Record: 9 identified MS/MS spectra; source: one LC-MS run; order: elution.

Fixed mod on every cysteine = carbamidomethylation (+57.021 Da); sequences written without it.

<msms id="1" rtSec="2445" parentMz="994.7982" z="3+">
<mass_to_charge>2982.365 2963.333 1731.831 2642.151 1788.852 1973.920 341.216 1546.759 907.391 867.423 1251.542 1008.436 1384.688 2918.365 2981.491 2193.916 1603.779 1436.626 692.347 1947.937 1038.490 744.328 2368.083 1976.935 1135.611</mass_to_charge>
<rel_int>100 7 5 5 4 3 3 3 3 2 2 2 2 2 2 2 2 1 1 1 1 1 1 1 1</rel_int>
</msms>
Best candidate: IVHDKPVTGSTTM[Oxidation]YGQGWTYECNPPK
Estimated confidence: 0.90
Close rivals: none found
Error: +1.3 ppm; Backbone bonds with an ion: 12 of 25; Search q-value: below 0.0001; Precursor neutral mass: 2981.373 Da
Fragment ions: y3 at 341.22, b13(2+) at 692.35, y6 at 744.33, y7 at 907.39, y8 at 1008.44, b19(2+) at 1038.49, b11 at 1135.61, y10 at 1251.54, y12 at 1436.63, b14 at 1546.76, b15 at 1603.78, b16 at 1731.83, b17 at 1788.85, y19 at 2193.92, b21 at 2368.08, b23 at 2642.15, parent at 2982.37

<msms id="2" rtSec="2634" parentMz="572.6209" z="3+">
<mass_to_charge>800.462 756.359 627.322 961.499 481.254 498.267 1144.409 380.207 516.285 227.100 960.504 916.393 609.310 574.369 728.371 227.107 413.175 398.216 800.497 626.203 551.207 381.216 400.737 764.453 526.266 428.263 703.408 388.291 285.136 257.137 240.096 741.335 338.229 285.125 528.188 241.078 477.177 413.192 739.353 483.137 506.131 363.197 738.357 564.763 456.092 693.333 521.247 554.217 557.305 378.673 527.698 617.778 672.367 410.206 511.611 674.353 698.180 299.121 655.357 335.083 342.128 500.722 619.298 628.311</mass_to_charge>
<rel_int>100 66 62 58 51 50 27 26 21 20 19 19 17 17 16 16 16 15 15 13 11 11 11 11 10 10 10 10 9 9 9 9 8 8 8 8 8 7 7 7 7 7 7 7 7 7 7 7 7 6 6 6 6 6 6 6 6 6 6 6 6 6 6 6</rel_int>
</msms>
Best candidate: HFLTQECPEWLKK
Estimated confidence: 0.99
Close rivals: none found
Error: -5.4 ppm; Backbone bonds with an ion: 9 of 12; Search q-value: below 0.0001; Precursor neutral mass: 1714.841 Da
Fragment ions: int(PE) at 227.10, a2 at 257.14, b2 at 285.14, b3-18 at 380.21, y3 at 388.29, b3 at 398.22, y6(2+) at 400.74, int(WLK) at 428.26, b4-18 at 481.25, int(PEWL) at 526.27, int(EWLK) at 557.31, y4 at 574.37, y9(2+) at 609.31, b5 at 627.32, y5 at 703.41, a6 at 728.37, b6-18 at 738.36, b6 at 756.36, y6 at 800.46, b7 at 916.39, y7 at 960.50

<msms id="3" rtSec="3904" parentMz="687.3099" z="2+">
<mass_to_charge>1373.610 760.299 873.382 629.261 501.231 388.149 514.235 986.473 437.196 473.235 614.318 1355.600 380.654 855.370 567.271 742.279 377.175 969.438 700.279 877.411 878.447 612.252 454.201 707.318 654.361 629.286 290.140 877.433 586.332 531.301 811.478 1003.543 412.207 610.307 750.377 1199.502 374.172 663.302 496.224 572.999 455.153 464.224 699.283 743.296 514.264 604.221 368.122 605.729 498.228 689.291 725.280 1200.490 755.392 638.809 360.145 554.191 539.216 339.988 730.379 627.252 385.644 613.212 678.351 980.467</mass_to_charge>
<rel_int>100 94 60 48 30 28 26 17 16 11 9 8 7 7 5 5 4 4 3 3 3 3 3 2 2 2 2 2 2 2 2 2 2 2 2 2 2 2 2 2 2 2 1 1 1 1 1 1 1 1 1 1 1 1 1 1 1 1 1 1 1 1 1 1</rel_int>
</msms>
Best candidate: [Gln->pyro-Glu]-QEFLLMDHSDR
Estimated confidence: 0.99
Close rivals: none found
Error: -2.1 ppm; Backbone bonds with an ion: 8 of 10; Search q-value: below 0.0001; Precursor neutral mass: 1372.605 Da
Fragment ions: y3-17 at 360.15, y3 at 377.18, y6(2+) at 380.65, b3 at 388.15, y7(2+) at 437.20, int(DHSD) at 455.15, a4 at 473.24, y4-18 at 496.22, b4 at 501.23, y4 at 514.24, y9(2+) at 567.27, b5 at 614.32, y5 at 629.26, y6 at 760.30, y7-18 at 855.37, y7 at 873.38, y8-17 at 969.44, y8 at 986.47, b10 at 1199.50, parent at 1373.61

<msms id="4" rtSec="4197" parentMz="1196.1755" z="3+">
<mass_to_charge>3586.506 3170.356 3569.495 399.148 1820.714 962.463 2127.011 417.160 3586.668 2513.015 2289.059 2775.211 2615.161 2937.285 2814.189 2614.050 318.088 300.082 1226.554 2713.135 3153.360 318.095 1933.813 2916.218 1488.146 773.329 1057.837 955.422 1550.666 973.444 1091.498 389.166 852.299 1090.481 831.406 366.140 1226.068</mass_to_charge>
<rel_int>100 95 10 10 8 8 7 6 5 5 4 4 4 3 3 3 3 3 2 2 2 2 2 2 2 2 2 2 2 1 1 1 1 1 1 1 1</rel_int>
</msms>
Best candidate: DDSVPTGTTVTYEWTLPESHSPSSEDSNCMTR
Estimated confidence: 0.90
Close rivals: none found
Error: -2.8 ppm; Backbone bonds with an ion: 8 of 31; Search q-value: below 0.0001; Precursor neutral mass: 3585.505 Da
Fragment ions: b3-18 at 300.08, b3 at 318.10, a4 at 389.17, b4-18 at 399.15, b4 at 417.16, b8 at 773.33, b10 at 973.44, y29(3+) at 1090.48, y16 at 1820.71, y17 at 1933.81, y21 at 2513.02, y22 at 2614.05, y23 at 2713.14, y24 at 2814.19, y28-17 at 3153.36, y28 at 3170.36, parent at 3586.51

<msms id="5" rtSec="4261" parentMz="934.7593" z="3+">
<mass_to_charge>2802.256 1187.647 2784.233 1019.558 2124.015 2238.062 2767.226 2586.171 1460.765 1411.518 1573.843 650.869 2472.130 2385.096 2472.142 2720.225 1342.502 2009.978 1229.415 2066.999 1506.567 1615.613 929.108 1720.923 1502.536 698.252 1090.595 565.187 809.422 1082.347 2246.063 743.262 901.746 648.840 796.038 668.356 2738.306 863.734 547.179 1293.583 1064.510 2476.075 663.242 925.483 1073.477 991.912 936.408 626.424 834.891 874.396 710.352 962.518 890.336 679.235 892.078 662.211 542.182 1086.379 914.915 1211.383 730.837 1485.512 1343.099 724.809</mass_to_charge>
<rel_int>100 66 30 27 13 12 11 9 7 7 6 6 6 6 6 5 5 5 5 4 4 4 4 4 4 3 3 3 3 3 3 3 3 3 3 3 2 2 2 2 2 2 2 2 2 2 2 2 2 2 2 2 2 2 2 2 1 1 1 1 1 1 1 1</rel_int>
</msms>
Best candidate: ESNSM[Oxidation]NGGCEFLCLPAPLVNQHSPK
Estimated confidence: 0.99
Close rivals: none found
Error: -0.4 ppm; Backbone bonds with an ion: 17 of 24; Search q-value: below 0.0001; Precursor neutral mass: 2801.256 Da
Fragment ions: b5-18 at 547.18, b5 at 565.19, y12(2+) at 650.87, b6-17 at 662.21, b6 at 679.24, y6 at 710.35, y7 at 809.42, y16(2+) at 925.48, y9 at 1019.56, b10 at 1082.35, y10 at 1090.60, y11 at 1187.65, b11-18 at 1211.38, b11 at 1229.42, y23(2+) at 1293.58, b12 at 1342.50, y13 at 1460.77, b13-17 at 1485.51, b13 at 1502.54, y14 at 1573.84, b14 at 1615.61, y15 at 1720.92, y17 at 2009.98, y18 at 2067.00, y19 at 2124.02, y20 at 2238.06, y21 at 2385.10, y22 at 2472.14, y23 at 2586.17, parent at 2802.26

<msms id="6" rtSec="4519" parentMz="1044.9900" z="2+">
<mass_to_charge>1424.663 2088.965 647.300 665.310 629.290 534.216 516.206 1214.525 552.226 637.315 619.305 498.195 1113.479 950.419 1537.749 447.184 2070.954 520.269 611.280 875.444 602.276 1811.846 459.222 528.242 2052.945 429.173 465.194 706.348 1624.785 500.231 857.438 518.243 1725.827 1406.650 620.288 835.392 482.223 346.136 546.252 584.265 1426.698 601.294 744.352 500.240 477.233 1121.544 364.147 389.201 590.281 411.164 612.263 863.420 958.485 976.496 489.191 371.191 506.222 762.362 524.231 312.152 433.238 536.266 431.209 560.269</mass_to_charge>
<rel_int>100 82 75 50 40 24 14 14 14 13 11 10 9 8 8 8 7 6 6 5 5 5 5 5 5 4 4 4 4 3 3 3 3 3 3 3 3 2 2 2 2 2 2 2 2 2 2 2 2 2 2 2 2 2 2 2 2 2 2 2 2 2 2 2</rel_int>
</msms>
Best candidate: EFSTSIPITYDEWSQGTK
Estimated confidence: 0.99
Close rivals: none found
Error: -1.6 ppm; Backbone bonds with an ion: 12 of 17; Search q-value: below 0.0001; Precursor neutral mass: 2087.965 Da
Fragment ions: b3-18 at 346.14, b3 at 364.15, int(STSI) at 389.20, y4 at 433.24, b4-18 at 447.18, b4 at 465.19, y5 at 520.27, a5 at 524.23, b5-18 at 534.22, b5 at 552.23, int(PITYD) at 590.28, a6 at 637.32, b6-18 at 647.30, b6 at 665.31, y6 at 706.35, b7-18 at 744.35, b7 at 762.36, y7 at 835.39, b8-18 at 857.44, y15(2+) at 863.42, b8 at 875.44, y8 at 950.42, b9-18 at 958.49, b9 at 976.50, y9 at 1113.48, b10-18 at 1121.54, y10 at 1214.53, y12-18 at 1406.65, y12 at 1424.66, y13 at 1537.75, y14 at 1624.79, y15 at 1725.83, parent at 2088.97

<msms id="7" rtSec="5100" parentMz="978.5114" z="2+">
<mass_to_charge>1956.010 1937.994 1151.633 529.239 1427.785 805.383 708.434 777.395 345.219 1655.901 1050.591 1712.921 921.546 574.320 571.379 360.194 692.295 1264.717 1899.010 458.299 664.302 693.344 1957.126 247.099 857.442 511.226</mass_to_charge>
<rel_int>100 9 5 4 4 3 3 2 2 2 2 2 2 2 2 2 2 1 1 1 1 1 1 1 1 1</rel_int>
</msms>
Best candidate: GWGLDYLTENVHLITPK
Estimated confidence: 0.99
Close rivals: none found
Error: -3.6 ppm; Backbone bonds with an ion: 12 of 16; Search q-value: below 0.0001; Precursor neutral mass: 1955.008 Da
Fragment ions: y3 at 345.22, y4 at 458.30, b5-18 at 511.23, b5 at 529.24, y5 at 571.38, a6 at 664.30, b6 at 692.30, y6 at 708.43, a7 at 777.40, b7 at 805.38, y8 at 921.55, y9 at 1050.59, y10 at 1151.63, y11 at 1264.72, y12 at 1427.79, y14 at 1655.90, y15 at 1712.92, y16 at 1899.01, parent at 1956.01

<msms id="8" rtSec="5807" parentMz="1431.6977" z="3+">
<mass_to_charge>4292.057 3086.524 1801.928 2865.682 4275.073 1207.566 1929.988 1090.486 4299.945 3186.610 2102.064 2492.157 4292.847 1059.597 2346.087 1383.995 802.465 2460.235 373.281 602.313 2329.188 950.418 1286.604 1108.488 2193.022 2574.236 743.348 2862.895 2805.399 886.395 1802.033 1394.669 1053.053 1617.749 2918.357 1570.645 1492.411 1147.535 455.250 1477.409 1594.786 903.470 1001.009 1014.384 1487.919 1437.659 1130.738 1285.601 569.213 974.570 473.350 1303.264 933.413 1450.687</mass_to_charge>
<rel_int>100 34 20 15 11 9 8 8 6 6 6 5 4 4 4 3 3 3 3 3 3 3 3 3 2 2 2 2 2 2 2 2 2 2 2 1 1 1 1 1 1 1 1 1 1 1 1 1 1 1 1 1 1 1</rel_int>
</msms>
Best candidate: VSLEFCP[Oxidation]TSAVPGEETIMQVTAQPESLCGVSAVDQSVLIK
Estimated confidence: 0.90
Close rivals: none found
Error: -4.4 ppm; Backbone bonds with an ion: 13 of 39; Precursor neutral mass: 4292.071 Da
Fragment ions: y3 at 373.28, y7 at 802.47, b8 at 950.42, y19(2+) at 1001.01, y10 at 1059.60, b10-18 at 1090.49, b10 at 1108.49, b11 at 1207.57, b12-18 at 1286.60, y17 at 1801.93, y18 at 1929.99, y20 at 2102.06, y22 at 2329.19, b22-18 at 2346.09, y23 at 2460.24, b23 at 2492.16, b27 at 2918.36, y29 at 3086.52

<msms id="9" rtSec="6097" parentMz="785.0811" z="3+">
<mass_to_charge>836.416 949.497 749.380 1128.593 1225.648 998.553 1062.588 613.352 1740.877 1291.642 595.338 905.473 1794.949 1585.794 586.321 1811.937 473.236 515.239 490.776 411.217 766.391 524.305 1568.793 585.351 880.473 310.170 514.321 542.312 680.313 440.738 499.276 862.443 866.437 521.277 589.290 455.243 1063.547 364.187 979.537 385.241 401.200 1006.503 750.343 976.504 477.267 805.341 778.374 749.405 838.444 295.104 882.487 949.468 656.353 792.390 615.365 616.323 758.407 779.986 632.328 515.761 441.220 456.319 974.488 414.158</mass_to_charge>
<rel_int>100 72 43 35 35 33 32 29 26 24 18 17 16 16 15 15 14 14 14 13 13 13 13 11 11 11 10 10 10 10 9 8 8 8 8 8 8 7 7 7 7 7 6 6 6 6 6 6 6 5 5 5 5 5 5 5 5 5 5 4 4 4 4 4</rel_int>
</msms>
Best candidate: LVESLAPSTVMYLLSYIYYK
Estimated confidence: 0.90
Close rivals: none found
Error: -4.8 ppm; Backbone bonds with an ion: 11 of 19; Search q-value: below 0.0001; Precursor neutral mass: 2352.221 Da
Fragment ions: y2 at 310.17, int(LSY) at 364.19, int(ESLA) at 401.20, b4-18 at 411.22, y3 at 473.24, int(YLLS) at 477.27, a5 at 514.32, int(MYLL) at 521.28, b5-18 at 524.31, b5 at 542.31, y4 at 586.32, b6-18 at 595.34, b6 at 613.35, y5 at 749.38, y6 at 836.42, y14-17(2+) at 862.44, b9-18 at 880.47, y7 at 949.50, b10-18 at 979.54, y17(2+) at 1006.50, y8 at 1062.59, b11 at 1128.59, y9 at 1225.65, b12 at 1291.64, y14 at 1740.88, y15 at 1811.94

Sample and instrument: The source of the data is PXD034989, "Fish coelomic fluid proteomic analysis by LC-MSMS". The proteins underwent trypsin digestion. Instrument used: timsTOF Pro.